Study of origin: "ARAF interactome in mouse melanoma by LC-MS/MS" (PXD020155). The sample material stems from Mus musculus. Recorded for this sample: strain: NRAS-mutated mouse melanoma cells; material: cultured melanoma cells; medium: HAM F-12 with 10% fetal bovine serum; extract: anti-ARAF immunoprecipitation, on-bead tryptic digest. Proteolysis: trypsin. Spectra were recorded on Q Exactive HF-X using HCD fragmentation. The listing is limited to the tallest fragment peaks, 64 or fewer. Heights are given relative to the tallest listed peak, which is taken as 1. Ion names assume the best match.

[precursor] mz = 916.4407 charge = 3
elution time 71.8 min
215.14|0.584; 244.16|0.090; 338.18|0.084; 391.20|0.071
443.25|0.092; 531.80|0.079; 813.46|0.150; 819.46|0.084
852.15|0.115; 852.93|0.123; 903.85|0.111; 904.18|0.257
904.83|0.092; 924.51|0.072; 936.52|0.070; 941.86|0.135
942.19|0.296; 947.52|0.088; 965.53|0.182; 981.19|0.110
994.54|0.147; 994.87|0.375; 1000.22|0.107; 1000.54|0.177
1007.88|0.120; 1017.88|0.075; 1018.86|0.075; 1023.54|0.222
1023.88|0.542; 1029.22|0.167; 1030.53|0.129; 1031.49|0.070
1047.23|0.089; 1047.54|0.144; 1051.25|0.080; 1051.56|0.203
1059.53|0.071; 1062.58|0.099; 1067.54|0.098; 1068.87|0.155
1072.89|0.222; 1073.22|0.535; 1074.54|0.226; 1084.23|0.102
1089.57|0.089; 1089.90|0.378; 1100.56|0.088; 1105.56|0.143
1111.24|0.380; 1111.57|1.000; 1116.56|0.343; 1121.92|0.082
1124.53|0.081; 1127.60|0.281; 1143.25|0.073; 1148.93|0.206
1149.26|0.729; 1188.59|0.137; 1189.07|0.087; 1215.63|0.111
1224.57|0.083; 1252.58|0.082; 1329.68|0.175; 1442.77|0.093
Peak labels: -
Candidate sequences: none found
Measured neutral mass: 2746.300 Da